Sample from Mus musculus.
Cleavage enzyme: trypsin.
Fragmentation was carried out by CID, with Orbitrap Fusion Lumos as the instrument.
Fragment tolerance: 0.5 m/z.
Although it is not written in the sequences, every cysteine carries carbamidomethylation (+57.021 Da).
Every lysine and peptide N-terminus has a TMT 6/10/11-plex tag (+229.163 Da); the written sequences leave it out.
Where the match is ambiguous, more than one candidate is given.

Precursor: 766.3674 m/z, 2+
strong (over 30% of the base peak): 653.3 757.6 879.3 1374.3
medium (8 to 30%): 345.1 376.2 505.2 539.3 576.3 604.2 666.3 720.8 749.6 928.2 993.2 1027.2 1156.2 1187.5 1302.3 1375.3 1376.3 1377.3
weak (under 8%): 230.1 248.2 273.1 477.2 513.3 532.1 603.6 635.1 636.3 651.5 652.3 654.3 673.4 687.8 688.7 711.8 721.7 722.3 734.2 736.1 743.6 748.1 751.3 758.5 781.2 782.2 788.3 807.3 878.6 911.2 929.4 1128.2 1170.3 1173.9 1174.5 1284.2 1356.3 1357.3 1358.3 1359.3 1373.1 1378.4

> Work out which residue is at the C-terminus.
It is lysine (K).

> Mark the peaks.
376.2: y1 +K, 539.3: y2 +Y, 653.3: y3 +N, 928.2: y5 +CD, 1187.5: y7 +CV, 345.1: b1 +D, 505.2: b2 +C, 604.2: b3 +V, 879.3: b5 +CD, 993.2: b6 +N, 636.3: y3-NH3, 751.3: y4-NH3, 477.2: a2, 576.3: a3, 757.6: parent-H2O 2+, 654.3: y3 13C, 929.4: y5 13C

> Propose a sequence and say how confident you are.
DCVCDNYK [99%]

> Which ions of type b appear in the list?
b1, b2, b3, b5 and b6.

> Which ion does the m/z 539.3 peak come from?
mz=539.3; ion=y2; description=the last 2 residues (YK), charge 1+